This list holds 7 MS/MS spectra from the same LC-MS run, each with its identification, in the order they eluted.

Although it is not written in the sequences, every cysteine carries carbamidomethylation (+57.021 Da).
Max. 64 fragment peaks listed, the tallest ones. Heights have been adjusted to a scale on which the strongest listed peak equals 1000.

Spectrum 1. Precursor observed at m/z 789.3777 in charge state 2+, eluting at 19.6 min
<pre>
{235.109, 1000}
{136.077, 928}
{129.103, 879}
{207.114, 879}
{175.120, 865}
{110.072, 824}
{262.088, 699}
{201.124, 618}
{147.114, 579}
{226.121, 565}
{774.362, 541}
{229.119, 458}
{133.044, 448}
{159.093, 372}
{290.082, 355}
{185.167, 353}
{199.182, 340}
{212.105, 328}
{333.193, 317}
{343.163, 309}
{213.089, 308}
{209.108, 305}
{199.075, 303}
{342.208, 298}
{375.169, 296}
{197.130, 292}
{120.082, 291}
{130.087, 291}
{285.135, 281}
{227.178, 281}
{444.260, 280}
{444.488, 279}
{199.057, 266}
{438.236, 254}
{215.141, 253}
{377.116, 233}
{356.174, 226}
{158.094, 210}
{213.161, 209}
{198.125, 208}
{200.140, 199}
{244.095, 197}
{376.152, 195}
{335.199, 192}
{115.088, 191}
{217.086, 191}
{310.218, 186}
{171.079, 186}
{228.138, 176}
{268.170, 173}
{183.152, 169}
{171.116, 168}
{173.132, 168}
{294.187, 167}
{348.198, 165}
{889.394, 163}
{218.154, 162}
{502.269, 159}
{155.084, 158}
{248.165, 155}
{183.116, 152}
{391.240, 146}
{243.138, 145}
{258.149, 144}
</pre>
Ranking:
- AYLVCSPDYAYGAK 90%
Elemental formula: C72H104N16O22S
Precursor mass error: +11.2 ppm
Matched intensity: 32%
Source protein: peptidylprolyl isomerase (CSKR_200709, A0A8T1MH97)
Annotated peaks:
<pre>
{235.109, 1000} "b2"
{136.077, 928} "imm Y"
{129.103, 879} "y1-18"
{207.114, 879} "a2"
{175.120, 865} "?"
{110.072, 824} "?"
{262.088, 699} "?"
{201.124, 618} "y2-17"
{147.114, 579} "y1"
{226.121, 565} "?"
{774.362, 541} "?"
{229.119, 458} "?"
{133.044, 448} "imm C(cam)"
{159.093, 372} "?"
{290.082, 355} "?"
{185.167, 353} "?"
{199.182, 340} "?"
{212.105, 328} "?"
{333.193, 317} "?"
{343.163, 309} "?"
{213.089, 308} "?"
{209.108, 305} "?"
{199.075, 303} "?"
{342.208, 298} "?"
{375.169, 296} "?"
{197.130, 292} "?"
{120.082, 291} "?"
{130.087, 291} "y1-17"
{285.135, 281} "?"
{227.178, 281} "?"
{444.260, 280} "?"
{444.488, 279} "?"
{199.057, 266} "?"
{438.236, 254} "y4"
{215.141, 253} "?"
{377.116, 233} "?"
{356.174, 226} "?"
{158.094, 210} "?"
{213.161, 209} "?"
{198.125, 208} "?"
{200.140, 199} "y2-18"
{244.095, 197} "?"
{376.152, 195} "internal-PDY"
{335.199, 192} "?"
{115.088, 191} "?"
{217.086, 191} "?"
{310.218, 186} "?"
{171.079, 186} "?"
{228.138, 176} "?"
{268.170, 173} "?"
{183.152, 169} "?"
{171.116, 168} "?"
{173.132, 168} "?"
{294.187, 167} "?"
{348.198, 165} "b3"
{889.394, 163} "?"
{218.154, 162} "y2"
{502.269, 159} "?"
{155.084, 158} "?"
{248.165, 155} "?"
{183.116, 152} "?"
{391.240, 146} "?"
{243.138, 145} "?"
{258.149, 144} "y3-17"
</pre>

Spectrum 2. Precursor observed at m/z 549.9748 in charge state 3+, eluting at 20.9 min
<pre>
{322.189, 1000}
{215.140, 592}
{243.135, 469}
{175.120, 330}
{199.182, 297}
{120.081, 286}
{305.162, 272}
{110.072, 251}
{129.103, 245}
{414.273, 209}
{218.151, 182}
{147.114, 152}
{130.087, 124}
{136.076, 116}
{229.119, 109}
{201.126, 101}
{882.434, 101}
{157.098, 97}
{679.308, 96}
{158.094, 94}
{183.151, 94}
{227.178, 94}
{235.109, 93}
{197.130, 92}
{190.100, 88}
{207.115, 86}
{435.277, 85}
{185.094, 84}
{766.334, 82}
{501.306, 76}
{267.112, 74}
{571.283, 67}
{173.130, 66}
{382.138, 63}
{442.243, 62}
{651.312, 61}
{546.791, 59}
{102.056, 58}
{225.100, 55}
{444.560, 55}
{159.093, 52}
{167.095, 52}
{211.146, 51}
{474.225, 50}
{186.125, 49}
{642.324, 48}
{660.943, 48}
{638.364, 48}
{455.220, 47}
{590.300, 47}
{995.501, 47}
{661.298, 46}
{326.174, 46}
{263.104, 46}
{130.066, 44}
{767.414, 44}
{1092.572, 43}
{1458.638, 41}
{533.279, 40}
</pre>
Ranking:
- IELISPIDEHSPVAK 99%
Elemental formula: C74H122N18O24
Precursor mass error: +8.9 ppm
Matched intensity: 40%
Source protein: Methylmalonyl-CoA epimerase, mitochondrial (CSKR_109248, A0A8T1M9W9)
Annotated peaks:
<pre>
{322.189, 1000} "?"
{215.140, 592} "a2"
{243.135, 469} "b2"
{175.120, 330} "?"
{199.182, 297} "?"
{120.081, 286} "?"
{305.162, 272} "?"
{110.072, 251} "imm H"
{129.103, 245} "y1-18"
{414.273, 209} "y4"
{218.151, 182} "y2"
{147.114, 152} "y1"
{130.087, 124} "y1-17"
{136.076, 116} "?"
{229.119, 109} "?"
{201.126, 101} "y2-17"
{882.434, 101} "y8"
{157.098, 97} "?"
{679.308, 96} "internal-PIDEHS"
{158.094, 94} "?"
{183.151, 94} "?"
{227.178, 94} "?"
{235.109, 93} "?"
{197.130, 92} "?"
{190.100, 88} "?"
{207.115, 86} "?"
{435.277, 85} "?"
{185.094, 84} "?"
{766.334, 82} "?"
{501.306, 76} "y5"
{267.112, 74} "?"
{571.283, 67} "?"
{173.130, 66} "?"
{382.138, 63} "internal-DEH"
{442.243, 62} "?"
{651.312, 61} "?"
{546.791, 59} "y10^2"
{102.056, 58} "imm E"
{225.100, 55} "?"
{444.560, 55} "?"
{159.093, 52} "?"
{167.095, 52} "?"
{211.146, 51} "?"
{474.225, 50} "?"
{186.125, 49} "?"
{642.324, 48} "?"
{660.943, 48} "?"
{638.364, 48} "y6"
{455.220, 47} "?"
{590.300, 47} "y11^2"
{995.501, 47} "?"
{661.298, 46} "?"
{326.174, 46} "internal-PID"
{263.104, 46} "?"
{130.066, 44} "?"
{767.414, 44} "y7"
{1092.572, 43} "y10"
{1458.638, 41} "?"
{533.279, 40} "?"
</pre>

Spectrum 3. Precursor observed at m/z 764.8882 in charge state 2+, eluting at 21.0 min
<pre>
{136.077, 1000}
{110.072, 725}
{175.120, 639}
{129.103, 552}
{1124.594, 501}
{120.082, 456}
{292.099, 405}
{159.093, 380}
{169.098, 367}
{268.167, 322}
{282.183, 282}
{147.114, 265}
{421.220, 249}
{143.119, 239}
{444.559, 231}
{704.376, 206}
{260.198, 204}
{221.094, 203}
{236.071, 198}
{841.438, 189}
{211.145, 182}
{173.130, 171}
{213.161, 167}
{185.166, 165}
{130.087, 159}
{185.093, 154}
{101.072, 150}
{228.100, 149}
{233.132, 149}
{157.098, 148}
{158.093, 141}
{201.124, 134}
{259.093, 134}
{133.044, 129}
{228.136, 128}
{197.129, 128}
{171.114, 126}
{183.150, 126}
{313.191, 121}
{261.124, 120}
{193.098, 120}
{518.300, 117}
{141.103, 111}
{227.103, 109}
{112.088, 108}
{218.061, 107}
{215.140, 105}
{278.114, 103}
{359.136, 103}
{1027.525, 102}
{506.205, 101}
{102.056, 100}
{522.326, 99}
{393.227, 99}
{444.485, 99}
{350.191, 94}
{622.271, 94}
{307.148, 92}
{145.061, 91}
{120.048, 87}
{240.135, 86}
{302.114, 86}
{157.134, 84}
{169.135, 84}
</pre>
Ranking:
- SGM[Oxidation]LPSVHWTIER 99%
Elemental formula: C67H105N19O20S
Precursor mass error: +7.5 ppm
Matched intensity: 32%
Source protein: Succinate dehydrogenase flavoprotein subunit 4 SDH4 (CSKR_102019, A0A8T1MXC2)
Annotated peaks:
<pre>
{136.077, 1000} "?"
{110.072, 725} "imm H"
{175.120, 639} "y1"
{129.103, 552} "?"
{1124.594, 501} "y9"
{120.082, 456} "?"
{292.099, 405} "b3"
{159.093, 380} "imm W"
{169.098, 367} "?"
{268.167, 322} "?"
{282.183, 282} "?"
{147.114, 265} "?"
{421.220, 249} "y6^2"
{143.119, 239} "?"
{444.559, 231} "?"
{704.376, 206} "y5"
{260.198, 204} "?"
{221.094, 203} "?"
{236.071, 198} "?"
{841.438, 189} "y6"
{211.145, 182} "?"
{173.130, 171} "?"
{213.161, 167} "?"
{185.166, 165} "?"
{130.087, 159} "?"
{185.093, 154} "?"
{101.072, 150} "?"
{228.100, 149} "b3-64"
{233.132, 149} "?"
{157.098, 148} "?"
{158.093, 141} "y1-17"
{201.124, 134} "?"
{259.093, 134} "?"
{133.044, 129} "?"
{228.136, 128} "?"
{197.129, 128} "?"
{171.114, 126} "?"
{183.150, 126} "?"
{313.191, 121} "?"
{261.124, 120} "?"
{193.098, 120} "?"
{518.300, 117} "y4"
{141.103, 111} "?"
{227.103, 109} "?"
{112.088, 108} "imm R-17"
{218.061, 107} "?"
{215.140, 105} "?"
{278.114, 103} "?"
{359.136, 103} "?"
{1027.525, 102} "y8"
{506.205, 101} "?"
{102.056, 100} "imm E"
{522.326, 99} "?"
{393.227, 99} "?"
{444.485, 99} "?"
{350.191, 94} "?"
{622.271, 94} "?"
{307.148, 92} "?"
{145.061, 91} "b2"
{120.048, 87} "?"
{240.135, 86} "?"
{302.114, 86} "?"
{157.134, 84} "?"
{169.135, 84} "?"
</pre>

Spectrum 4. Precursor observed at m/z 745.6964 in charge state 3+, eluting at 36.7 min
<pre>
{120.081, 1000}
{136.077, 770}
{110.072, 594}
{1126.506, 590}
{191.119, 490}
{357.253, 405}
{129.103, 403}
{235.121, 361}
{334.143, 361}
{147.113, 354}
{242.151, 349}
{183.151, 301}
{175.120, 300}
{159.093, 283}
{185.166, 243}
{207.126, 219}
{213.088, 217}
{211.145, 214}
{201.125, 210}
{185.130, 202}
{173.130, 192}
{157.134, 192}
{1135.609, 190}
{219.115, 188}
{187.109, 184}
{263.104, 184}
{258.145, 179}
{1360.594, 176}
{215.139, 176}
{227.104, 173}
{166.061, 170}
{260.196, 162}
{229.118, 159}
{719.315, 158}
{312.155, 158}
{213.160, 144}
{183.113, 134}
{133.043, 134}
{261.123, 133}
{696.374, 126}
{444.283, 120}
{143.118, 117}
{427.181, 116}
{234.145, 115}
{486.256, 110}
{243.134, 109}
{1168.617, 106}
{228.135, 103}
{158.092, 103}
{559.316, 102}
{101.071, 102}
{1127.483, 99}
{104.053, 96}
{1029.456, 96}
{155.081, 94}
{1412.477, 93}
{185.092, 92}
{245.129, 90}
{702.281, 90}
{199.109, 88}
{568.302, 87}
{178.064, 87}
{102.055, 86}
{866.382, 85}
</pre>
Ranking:
- AFDVETVLPHPYFPTECGR 90%
Elemental formula: C102H147N25O30S
Precursor mass error: +9.3 ppm
Matched intensity: 38%
Annotated peaks:
<pre>
{120.081, 1000} "imm F"
{136.077, 770} "imm Y"
{110.072, 594} "imm H"
{1126.506, 590} "y9"
{191.119, 490} "a2"
{357.253, 405} "?"
{129.103, 403} "?"
{235.121, 361} "?"
{334.143, 361} "b3"
{147.113, 354} "?"
{242.151, 349} "?"
{183.151, 301} "?"
{175.120, 300} "y1"
{159.093, 283} "?"
{185.166, 243} "?"
{207.126, 219} "?"
{213.088, 217} "?"
{211.145, 214} "?"
{201.125, 210} "?"
{185.130, 202} "?"
{173.130, 192} "?"
{157.134, 192} "?"
{1135.609, 190} "?"
{219.115, 188} "b2"
{187.109, 184} "?"
{263.104, 184} "?"
{258.145, 179} "?"
{1360.594, 176} "y11"
{215.139, 176} "?"
{227.104, 173} "?"
{166.061, 170} "?"
{260.196, 162} "?"
{229.118, 159} "?"
{719.315, 158} "y6"
{312.155, 158} "?"
{213.160, 144} "?"
{183.113, 134} "?"
{133.043, 134} "imm C(cam)"
{261.123, 133} "?"
{696.374, 126} "?"
{444.283, 120} "?"
{143.118, 117} "?"
{427.181, 116} "?"
{234.145, 115} "?"
{486.256, 110} "?"
{243.134, 109} "?"
{1168.617, 106} "?"
{228.135, 103} "?"
{158.092, 103} "y1-17"
{559.316, 102} "?"
{101.071, 102} "?"
{1127.483, 99} "?"
{104.053, 96} "?"
{1029.456, 96} "y8"
{155.081, 94} "?"
{1412.477, 93} "?"
{185.092, 92} "?"
{245.129, 90} "?"
{702.281, 90} "y6-17"
{199.109, 88} "?"
{568.302, 87} "?"
{178.064, 87} "?"
{102.055, 86} "imm E"
{866.382, 85} "y7"
</pre>

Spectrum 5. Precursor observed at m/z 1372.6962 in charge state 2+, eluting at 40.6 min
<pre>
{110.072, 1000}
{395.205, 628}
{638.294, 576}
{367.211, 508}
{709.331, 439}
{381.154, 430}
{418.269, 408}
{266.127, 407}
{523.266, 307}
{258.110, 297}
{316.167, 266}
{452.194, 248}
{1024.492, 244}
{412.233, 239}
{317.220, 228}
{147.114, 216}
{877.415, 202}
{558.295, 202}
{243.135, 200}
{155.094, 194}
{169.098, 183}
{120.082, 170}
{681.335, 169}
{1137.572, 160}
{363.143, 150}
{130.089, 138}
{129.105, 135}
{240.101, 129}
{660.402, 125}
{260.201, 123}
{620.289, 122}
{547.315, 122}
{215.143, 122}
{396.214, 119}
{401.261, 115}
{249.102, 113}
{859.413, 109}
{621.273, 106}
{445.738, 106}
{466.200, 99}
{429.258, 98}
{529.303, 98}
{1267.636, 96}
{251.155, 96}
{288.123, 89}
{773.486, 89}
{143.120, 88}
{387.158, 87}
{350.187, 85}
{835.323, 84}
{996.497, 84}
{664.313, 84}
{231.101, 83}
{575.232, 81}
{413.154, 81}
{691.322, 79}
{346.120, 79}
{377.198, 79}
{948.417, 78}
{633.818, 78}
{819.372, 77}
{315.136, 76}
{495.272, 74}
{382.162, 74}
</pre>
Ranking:
- SGIHQDAPAFIEMSTEQEILETGIK 99%
Elemental formula: C119H190N30O42S
Precursor mass error: +14.7 ppm
Matched intensity: 80%
Annotated peaks:
<pre>
{110.072, 1000} "imm H"
{395.205, 628} "b4"
{638.294, 576} "b6"
{367.211, 508} "a4"
{709.331, 439} "b7"
{381.154, 430} "internal-HQD"
{418.269, 408} "y4"
{266.127, 407} "internal-HQ"
{523.266, 307} "b5"
{258.110, 297} "internal-EQ"
{316.167, 266} "internal-PAF"
{452.194, 248} "internal-HQDA"
{1024.492, 244} "b10"
{412.233, 239} "?"
{317.220, 228} "y3"
{147.114, 216} "y1"
{877.415, 202} "b9"
{558.295, 202} "internal-PAFIE"
{243.135, 200} "internal-IE"
{155.094, 194} "?"
{169.098, 183} "internal-AP"
{120.082, 170} "imm F"
{681.335, 169} "a7"
{1137.572, 160} "b11"
{363.143, 150} "?"
{130.089, 138} "y1-17"
{129.105, 135} "y1-18"
{240.101, 129} "internal-EQ-18"
{660.402, 125} "y6"
{260.201, 123} "y2"
{620.289, 122} "b6-18"
{547.315, 122} "y5"
{215.143, 122} "internal-IE-28"
{396.214, 119} "?"
{401.261, 115} "?"
{249.102, 113} "?"
{859.413, 109} "b9-18"
{621.273, 106} "b6-17"
{445.738, 106} "?"
{466.200, 99} "?"
{429.258, 98} "?"
{529.303, 98} "y5-18"
{1267.636, 96} "?"
{251.155, 96} "?"
{288.123, 89} "internal-ETG"
{773.486, 89} "y7"
{143.120, 88} "?"
{387.158, 87} "?"
{350.187, 85} "?"
{835.323, 84} "?"
{996.497, 84} "a10"
{664.313, 84} "?"
{231.101, 83} "internal-TE"
{575.232, 81} "?"
{413.154, 81} "?"
{691.322, 79} "b7-18"
{346.120, 79} "?"
{377.198, 79} "b4-18"
{948.417, 78} "?"
{633.818, 78} "b12^2"
{819.372, 77} "?"
{315.136, 76} "?"
{495.272, 74} "a5"
{382.162, 74} "?"
</pre>

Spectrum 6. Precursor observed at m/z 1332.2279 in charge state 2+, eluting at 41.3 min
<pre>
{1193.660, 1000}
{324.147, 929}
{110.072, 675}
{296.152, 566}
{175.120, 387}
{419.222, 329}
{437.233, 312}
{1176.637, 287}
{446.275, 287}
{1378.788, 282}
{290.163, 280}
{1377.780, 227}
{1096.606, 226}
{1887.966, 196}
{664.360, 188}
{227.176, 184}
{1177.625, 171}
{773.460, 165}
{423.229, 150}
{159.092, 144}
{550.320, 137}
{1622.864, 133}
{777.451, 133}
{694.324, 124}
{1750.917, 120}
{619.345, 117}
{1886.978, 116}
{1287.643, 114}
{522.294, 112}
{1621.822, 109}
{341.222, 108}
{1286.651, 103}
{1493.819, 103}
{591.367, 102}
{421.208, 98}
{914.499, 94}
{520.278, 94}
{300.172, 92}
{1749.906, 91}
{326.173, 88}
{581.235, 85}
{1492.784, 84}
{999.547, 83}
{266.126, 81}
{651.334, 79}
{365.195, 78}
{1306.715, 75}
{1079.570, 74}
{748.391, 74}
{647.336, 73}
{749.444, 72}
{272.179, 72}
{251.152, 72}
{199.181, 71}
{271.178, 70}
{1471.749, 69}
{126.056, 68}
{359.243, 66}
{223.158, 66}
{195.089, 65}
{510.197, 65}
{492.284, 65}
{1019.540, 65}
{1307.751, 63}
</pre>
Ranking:
- HWLLNLHQEDAIPPPEVVESALR 99%
Elemental formula: C121H187N33O35
Precursor mass error: +20.5 ppm
Matched intensity: 85%
Annotated peaks:
<pre>
{1193.660, 1000} "y11"
{324.147, 929} "b2"
{110.072, 675} "imm H"
{296.152, 566} "a2"
{175.120, 387} "y1"
{419.222, 329} "b3-18"
{437.233, 312} "b3"
{1176.637, 287} "y11-17"
{446.275, 287} "y4"
{1378.788, 282} "y13 isotope"
{290.163, 280} "?"
{1377.780, 227} "y13"
{1096.606, 226} "y10"
{1887.966, 196} "y17 isotope"
{664.360, 188} "b5"
{227.176, 184} "internal-LL"
{1177.625, 171} "?"
{773.460, 165} "y7"
{423.229, 150} "internal-PPEV"
{159.092, 144} "imm W"
{550.320, 137} "b4"
{1622.864, 133} "?"
{777.451, 133} "b6"
{694.324, 124} "?"
{1750.917, 120} "y16 isotope"
{619.345, 117} "internal-PPPEVV"
{1886.978, 116} "y17"
{1287.643, 114} "b10 isotope"
{522.294, 112} "internal-PPEVV"
{1621.822, 109} "y15"
{341.222, 108} "internal-LLN"
{1286.651, 103} "b10"
{1493.819, 103} "?"
{591.367, 102} "?"
{421.208, 98} "internal-PPPE"
{914.499, 94} "b7"
{520.278, 94} "internal-PPPEV"
{300.172, 92} "internal-WL"
{1749.906, 91} "y16"
{326.173, 88} "internal-PEV"
{581.235, 85} "?"
{1492.784, 84} "y14"
{999.547, 83} "y9"
{266.126, 81} "internal-HQ"
{651.334, 79} "?"
{365.195, 78} "internal-NLH"
{1306.715, 75} "y12"
{1079.570, 74} "y10-17"
{748.391, 74} "?"
{647.336, 73} "b5-17"
{749.444, 72} "?"
{272.179, 72} "internal-WL-28"
{251.152, 72} "internal-LH"
{199.181, 71} "internal-LL-28"
{271.178, 70} "y2-17"
{1471.749, 69} "?"
{126.056, 68} "?"
{359.243, 66} "y3"
{223.158, 66} "internal-LH-28"
{195.089, 65} "?"
{510.197, 65} "internal-HQED"
{492.284, 65} "?"
{1019.540, 65} "?"
{1307.751, 63} "?"
</pre>

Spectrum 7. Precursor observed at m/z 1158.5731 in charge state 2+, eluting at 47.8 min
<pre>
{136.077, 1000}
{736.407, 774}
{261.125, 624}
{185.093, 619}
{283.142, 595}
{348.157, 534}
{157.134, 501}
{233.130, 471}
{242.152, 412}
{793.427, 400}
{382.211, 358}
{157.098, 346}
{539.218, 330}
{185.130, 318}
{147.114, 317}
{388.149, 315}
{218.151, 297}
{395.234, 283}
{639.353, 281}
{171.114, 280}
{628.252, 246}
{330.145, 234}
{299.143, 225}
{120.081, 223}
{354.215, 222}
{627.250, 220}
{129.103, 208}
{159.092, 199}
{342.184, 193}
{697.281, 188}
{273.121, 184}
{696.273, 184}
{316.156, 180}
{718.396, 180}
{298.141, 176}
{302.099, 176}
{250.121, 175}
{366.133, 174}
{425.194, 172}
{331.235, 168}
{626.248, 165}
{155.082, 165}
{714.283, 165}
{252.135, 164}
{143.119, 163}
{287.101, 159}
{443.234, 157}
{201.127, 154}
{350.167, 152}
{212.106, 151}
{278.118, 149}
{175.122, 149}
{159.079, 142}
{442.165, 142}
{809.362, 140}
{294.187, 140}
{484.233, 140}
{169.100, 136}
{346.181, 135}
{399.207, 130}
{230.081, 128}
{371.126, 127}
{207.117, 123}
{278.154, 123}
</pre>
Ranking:
- AITGNDEGLVNYFEGPPFTFK 90%
Elemental formula: C108H154N24O33
Precursor mass error: +8.9 ppm
Matched intensity: 37%
Annotated peaks:
<pre>
{136.077, 1000} "imm Y"
{736.407, 774} "y6"
{261.125, 624} "?"
{185.093, 619} "?"
{283.142, 595} "?"
{348.157, 534} "?"
{157.134, 501} "a2"
{233.130, 471} "?"
{242.152, 412} "?"
{793.427, 400} "y7"
{382.211, 358} "?"
{157.098, 346} "?"
{539.218, 330} "?"
{185.130, 318} "b2"
{147.114, 317} "y1"
{388.149, 315} "internal-TGND"
{218.151, 297} "?"
{395.234, 283} "y3"
{639.353, 281} "y5"
{171.114, 280} "?"
{628.252, 246} "?"
{330.145, 234} "?"
{299.143, 225} "?"
{120.081, 223} "imm F"
{354.215, 222} "?"
{627.250, 220} "?"
{129.103, 208} "y1-18"
{159.092, 199} "?"
{342.184, 193} "internal-PPF"
{697.281, 188} "?"
{273.121, 184} "internal-TGN"
{696.273, 184} "?"
{316.156, 180} "?"
{718.396, 180} "y6-18"
{298.141, 176} "?"
{302.099, 176} "internal-DEG"
{250.121, 175} "?"
{366.133, 174} "?"
{425.194, 172} "?"
{331.235, 168} "?"
{626.248, 165} "?"
{155.082, 165} "?"
{714.283, 165} "?"
{252.135, 164} "internal-GPP"
{143.119, 163} "?"
{287.101, 159} "internal-GND"
{443.234, 157} "internal-PPFT"
{201.127, 154} "?"
{350.167, 152} "?"
{212.106, 151} "?"
{278.118, 149} "?"
{175.122, 149} "?"
{159.079, 142} "?"
{442.165, 142} "?"
{809.362, 140} "?"
{294.187, 140} "y2"
{484.233, 140} "?"
{169.100, 136} "?"
{346.181, 135} "?"
{399.207, 130} "internal-GPPF"
{230.081, 128} "?"
{371.126, 127} "?"
{207.117, 123} "?"
{278.154, 123} "?"
</pre>

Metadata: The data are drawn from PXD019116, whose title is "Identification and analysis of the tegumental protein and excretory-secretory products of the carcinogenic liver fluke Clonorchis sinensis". The study covers Rattus norvegicus and Clonorchis sinensis. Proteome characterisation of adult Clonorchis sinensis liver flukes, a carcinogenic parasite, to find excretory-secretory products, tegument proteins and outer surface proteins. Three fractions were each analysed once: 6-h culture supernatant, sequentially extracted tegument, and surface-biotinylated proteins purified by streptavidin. Recorded for this sample: time: adult stage. Proteolysis: trypsin. Acquisition instrument: LTQ Orbitrap Elite.